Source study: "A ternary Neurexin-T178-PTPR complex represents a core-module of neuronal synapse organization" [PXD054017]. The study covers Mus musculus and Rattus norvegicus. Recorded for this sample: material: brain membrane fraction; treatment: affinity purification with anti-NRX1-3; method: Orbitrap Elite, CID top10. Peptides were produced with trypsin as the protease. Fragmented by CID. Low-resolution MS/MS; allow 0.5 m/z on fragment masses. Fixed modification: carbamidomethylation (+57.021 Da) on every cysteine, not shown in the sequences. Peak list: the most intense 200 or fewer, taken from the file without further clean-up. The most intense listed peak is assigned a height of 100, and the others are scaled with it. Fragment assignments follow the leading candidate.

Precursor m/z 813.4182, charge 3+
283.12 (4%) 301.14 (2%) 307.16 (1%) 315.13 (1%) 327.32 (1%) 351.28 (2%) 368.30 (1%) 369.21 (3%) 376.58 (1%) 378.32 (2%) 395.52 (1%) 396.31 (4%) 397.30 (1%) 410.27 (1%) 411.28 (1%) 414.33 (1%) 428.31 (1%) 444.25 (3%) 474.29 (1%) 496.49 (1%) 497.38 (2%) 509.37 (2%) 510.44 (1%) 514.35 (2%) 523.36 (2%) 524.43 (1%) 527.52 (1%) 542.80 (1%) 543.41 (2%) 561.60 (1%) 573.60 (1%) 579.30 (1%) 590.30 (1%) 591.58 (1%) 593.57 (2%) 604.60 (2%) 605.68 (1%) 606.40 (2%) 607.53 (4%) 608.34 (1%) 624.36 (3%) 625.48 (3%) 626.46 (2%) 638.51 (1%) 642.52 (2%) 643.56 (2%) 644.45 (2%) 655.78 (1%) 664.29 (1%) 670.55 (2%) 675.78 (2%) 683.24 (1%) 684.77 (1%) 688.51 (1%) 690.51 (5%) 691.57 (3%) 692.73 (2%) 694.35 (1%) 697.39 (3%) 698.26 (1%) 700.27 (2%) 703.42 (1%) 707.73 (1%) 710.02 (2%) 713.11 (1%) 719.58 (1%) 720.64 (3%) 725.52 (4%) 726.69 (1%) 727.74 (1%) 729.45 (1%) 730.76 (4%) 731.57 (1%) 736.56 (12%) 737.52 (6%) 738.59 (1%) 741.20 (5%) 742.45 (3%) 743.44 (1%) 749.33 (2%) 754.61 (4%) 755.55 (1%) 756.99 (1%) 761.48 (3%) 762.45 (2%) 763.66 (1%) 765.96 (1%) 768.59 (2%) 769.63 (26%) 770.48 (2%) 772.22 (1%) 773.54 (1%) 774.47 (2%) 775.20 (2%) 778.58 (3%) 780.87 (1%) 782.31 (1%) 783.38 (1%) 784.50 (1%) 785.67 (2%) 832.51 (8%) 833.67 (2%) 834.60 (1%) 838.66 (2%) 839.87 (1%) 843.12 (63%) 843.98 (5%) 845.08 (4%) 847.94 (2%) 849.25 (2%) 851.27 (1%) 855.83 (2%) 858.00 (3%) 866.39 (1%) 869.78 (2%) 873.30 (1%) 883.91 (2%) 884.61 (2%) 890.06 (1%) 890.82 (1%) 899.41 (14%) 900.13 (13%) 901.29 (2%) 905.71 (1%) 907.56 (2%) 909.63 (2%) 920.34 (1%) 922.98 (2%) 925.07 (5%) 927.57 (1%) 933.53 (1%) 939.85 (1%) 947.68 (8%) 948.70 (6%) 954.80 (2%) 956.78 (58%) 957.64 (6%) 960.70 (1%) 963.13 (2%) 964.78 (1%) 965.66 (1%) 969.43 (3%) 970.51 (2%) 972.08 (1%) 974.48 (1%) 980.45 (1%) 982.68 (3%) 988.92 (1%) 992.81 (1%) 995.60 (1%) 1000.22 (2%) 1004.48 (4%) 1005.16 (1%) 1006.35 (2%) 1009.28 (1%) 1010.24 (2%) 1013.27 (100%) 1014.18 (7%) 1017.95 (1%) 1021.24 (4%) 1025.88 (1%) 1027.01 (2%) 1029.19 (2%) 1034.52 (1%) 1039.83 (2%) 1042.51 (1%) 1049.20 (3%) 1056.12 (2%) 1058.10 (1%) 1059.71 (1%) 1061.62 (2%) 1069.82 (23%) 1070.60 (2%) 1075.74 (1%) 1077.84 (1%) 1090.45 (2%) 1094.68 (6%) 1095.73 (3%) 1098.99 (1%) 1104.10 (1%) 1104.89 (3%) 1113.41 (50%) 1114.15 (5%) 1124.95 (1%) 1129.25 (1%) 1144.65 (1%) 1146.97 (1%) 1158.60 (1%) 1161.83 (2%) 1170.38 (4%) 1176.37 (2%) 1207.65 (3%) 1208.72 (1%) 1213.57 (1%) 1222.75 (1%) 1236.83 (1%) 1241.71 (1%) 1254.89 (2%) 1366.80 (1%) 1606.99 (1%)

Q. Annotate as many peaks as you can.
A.
- 444.25: y3
- 690.51: y5
- 761.48: y6
- 832.51: y7
- 1094.68: y9
- 1207.65: y10
- 697.39: y11 2+
- 741.20: y12 2+
- 769.63: y13 2+
- 843.12: y14 2+
- 899.41: y15 2+
- 956.78: y16 2+
- 1013.27: y17 2+
- 1069.82: y18 2+
- 1113.41: y19 2+
- 1170.38: y20 2+
- 754.61: b7
- 396.31: b4-H2O
- 736.56: b7-H2O
- 607.53: b11-H2O 2+
- 947.68: y8 or y16-H2O 2+
- 691.57: y5 M+1
- 755.55: b7 M+1
- 833.67: y7 M+1
- 1095.73: y9 M+1
- 1208.72: y10 M+1

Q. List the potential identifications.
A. VNSILNLFGSWLFDAAFVHCK
Confidence in the match: 0.99